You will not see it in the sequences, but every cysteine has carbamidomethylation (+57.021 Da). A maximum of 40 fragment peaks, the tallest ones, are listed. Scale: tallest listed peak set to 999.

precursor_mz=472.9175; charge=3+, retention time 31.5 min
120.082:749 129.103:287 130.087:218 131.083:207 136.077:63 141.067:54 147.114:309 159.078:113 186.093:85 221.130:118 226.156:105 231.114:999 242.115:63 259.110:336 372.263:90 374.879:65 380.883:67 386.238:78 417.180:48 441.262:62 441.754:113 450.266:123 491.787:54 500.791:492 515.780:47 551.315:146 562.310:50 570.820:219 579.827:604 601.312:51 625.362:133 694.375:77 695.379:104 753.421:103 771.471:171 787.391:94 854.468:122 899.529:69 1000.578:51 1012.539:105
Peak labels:
147.11  y1 +K
372.26  y3 +PK
771.47  y6 +GRW
386.24  y6++
899.53  y7 +Q
450.27  y7++
1000.58  y8 +T
500.79  y8++
551.32  y9++ +T
579.83  y10++ +G
259.11  b2 +(pyro)-QF
417.18  b4 +GT
129.10  y1-H2O
130.09  y1-NH3
441.75  y7-NH3++
491.79  y8-H2O++
570.82  y10-H2O++
231.11  a2
131.08  int. GT-CO
141.07  int. GT-H2O
159.08  int. GT
226.16  int. PK
120.08  immonium F
Candidate peptides:
* (pyro)-QFGTTQGRWPKK (confidence 99%)
Calculated monoisotopic mass: 1415.7310 Da | Share of listed intensity explained: 80% | Cleavages seen: 7 of 11 | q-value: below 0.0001 | Protein: Large ribosomal subunit protein uL22 (LOC113503318, A0A7E5WJV7) | Position in protein: 75-86 | Neutral mass: 1415.731 Da | Order not shown by the fragments: Q1-F2, G7-W9, P10-K11

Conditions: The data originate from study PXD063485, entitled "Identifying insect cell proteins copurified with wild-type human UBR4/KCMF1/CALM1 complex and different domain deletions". The sample originates from Trichoplusia ni. Sample details: strain: High Five cells; material: purified recombinant human UBR4/KCMF1/CALM1 complex with copurified insect proteins; extract: HisTrap affinity and size-exclusion purification. The peptides come from proteins digested with trypsin. Setup: Orbitrap Exploris 480, HCD.